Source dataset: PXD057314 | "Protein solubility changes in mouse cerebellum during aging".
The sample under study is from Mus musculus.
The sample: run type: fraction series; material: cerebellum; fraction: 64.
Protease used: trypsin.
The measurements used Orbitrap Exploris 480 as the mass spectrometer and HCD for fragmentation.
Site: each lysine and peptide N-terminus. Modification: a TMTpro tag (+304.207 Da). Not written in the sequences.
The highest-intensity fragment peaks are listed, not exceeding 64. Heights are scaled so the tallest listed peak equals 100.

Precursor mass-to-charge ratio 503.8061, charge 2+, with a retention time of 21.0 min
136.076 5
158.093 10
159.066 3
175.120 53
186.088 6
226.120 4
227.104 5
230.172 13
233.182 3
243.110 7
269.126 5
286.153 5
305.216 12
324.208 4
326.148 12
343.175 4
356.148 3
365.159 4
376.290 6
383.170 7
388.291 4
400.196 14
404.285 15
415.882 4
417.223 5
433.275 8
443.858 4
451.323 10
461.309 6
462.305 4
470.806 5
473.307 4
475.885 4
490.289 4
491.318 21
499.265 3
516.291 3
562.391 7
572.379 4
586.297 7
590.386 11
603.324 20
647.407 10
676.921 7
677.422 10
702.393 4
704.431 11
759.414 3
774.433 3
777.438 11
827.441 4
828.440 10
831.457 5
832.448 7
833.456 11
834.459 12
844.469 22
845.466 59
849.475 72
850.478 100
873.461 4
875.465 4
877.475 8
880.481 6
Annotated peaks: 175.12 = y1 | 417.22 = y4 | 516.29 = y5 | 603.32 = y6 | 404.29 = b1 | 491.32 = b2 | 590.39 = b3 | 647.41 = b4 | 704.43 = b5 | 158.09 = y1-NH3 | 286.15 = y2-NH3 | 343.18 = y3-NH3 | 400.20 = y4-NH3 | 499.27 = y5-NH3 | 586.30 = y6-NH3 | 473.31 = b2-H2O | 572.38 = b3-H2O | 376.29 = a1 | 562.39 = a3 | 243.11 = int GGQ | 305.22 = cleaved tag
Best match: VSVGGQR (99%)
Calculated monoisotopic mass: 1005.5892 Da
Explained intensity: 32%
Backbone bonds with an ion: 6 of 6
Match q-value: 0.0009
Precursor neutral mass: 1005.598 Da
Order taken from the database: none